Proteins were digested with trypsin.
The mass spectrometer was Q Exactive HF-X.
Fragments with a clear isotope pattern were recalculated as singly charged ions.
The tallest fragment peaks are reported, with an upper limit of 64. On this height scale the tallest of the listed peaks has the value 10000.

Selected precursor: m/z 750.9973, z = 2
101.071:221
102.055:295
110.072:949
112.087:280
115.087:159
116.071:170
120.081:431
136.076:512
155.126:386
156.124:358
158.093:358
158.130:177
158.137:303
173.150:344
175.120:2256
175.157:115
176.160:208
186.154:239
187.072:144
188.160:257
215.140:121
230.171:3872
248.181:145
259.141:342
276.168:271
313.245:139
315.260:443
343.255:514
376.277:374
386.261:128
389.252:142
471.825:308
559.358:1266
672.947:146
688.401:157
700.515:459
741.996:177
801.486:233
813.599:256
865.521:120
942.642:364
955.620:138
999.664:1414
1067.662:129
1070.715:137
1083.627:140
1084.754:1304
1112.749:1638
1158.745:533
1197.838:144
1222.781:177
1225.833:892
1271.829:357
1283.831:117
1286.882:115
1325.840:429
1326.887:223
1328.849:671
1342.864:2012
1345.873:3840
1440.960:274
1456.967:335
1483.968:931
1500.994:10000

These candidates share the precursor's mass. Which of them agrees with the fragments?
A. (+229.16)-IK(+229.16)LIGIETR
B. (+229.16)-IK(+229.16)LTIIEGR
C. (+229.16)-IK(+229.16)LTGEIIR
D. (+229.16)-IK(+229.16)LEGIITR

D, that is, (+229.16)-IK(+229.16)LEGIITR.

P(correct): 0.99
Identified fragments: 1500.99 -> parent, 230.17 -> tag ion, 175.12 -> y1, 1112.75 -> b6, 999.66 -> b5, 1084.75 -> a6, 559.36 -> y5, 1225.83 -> b7, 1158.75 -> y8, 343.26 -> b1, 700.52 -> b2, 315.26 -> a1, 942.64 -> b4, 158.09 -> y1-NH3, 259.14 -> y2-NH3, 471.83 -> b4++, 102.06 -> E immonium, 112.09 -> R-NH3 immonium, 276.17 -> y2, 813.60 -> b3, 801.49 -> y7, 1326.89 -> b8, 742.00 -> parent-H2O++, 688.40 -> y6, 1197.84 -> a7, 389.25 -> y3